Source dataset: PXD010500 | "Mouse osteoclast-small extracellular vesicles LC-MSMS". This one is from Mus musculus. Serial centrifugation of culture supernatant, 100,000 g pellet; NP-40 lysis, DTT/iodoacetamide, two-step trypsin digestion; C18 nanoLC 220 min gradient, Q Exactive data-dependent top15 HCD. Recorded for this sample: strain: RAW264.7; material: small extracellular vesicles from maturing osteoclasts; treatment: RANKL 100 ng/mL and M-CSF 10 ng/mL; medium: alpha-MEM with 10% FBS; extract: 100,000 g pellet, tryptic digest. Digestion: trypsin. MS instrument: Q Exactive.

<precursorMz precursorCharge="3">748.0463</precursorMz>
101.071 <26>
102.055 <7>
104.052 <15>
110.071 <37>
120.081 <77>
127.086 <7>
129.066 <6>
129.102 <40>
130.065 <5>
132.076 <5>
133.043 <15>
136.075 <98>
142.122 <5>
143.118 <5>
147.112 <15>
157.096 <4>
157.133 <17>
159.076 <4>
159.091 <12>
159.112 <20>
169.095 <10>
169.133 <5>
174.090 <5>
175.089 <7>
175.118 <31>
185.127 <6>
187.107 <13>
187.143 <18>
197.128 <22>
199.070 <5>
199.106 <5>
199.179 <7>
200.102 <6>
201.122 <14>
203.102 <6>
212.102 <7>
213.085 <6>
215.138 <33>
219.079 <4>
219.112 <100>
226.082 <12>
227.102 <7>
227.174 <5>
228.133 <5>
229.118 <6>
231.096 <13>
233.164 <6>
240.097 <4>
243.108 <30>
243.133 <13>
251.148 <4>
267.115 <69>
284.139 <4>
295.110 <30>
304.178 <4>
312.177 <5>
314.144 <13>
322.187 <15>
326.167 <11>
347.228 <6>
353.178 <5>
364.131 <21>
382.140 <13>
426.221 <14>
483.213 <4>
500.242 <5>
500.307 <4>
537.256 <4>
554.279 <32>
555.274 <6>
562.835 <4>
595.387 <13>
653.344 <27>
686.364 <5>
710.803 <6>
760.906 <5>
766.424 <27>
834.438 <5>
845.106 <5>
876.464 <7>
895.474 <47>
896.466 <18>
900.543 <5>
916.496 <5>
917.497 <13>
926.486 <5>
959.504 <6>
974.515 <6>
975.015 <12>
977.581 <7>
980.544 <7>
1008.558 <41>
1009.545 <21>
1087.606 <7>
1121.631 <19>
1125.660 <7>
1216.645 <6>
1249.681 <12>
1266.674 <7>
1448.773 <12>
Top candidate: YMSVNQAAQQLLEIVQNHR, probability 90%
Mods: none
Elemental formula: C96H156N30O30S
Calculated monoisotopic mass: 2241.1324 Da
Intensity explained: 42%
Cleavages seen: 13 of 18
From protein: Diphthine methyl ester synthase (Dph5, Q9CWQ0)
Location: 187-205
Precursor neutral mass: 2241.117 Da
Order taken from the database: Y1-M2, V4-A7, A8-Q9
Fragment annotation: 175.118 y1; 312.177 y2; 426.221 y3; 554.279 y4; 653.344 y5; 766.424 y6; 895.474 y7; 1008.558 y8; 1121.631 y9; 1249.681 y10; 1448.773 y12; 974.515 y17²⁺; 295.110 b2; 382.140 b3; 537.256 y4-NH3; 364.131 b3-H2O; 267.115 a2; 314.144 NQA internal; 101.071 Q immonium; 102.055 E immonium; 104.052 M immonium; 110.071 H immonium; 136.075 Y immonium; 975.015 y17²⁺+i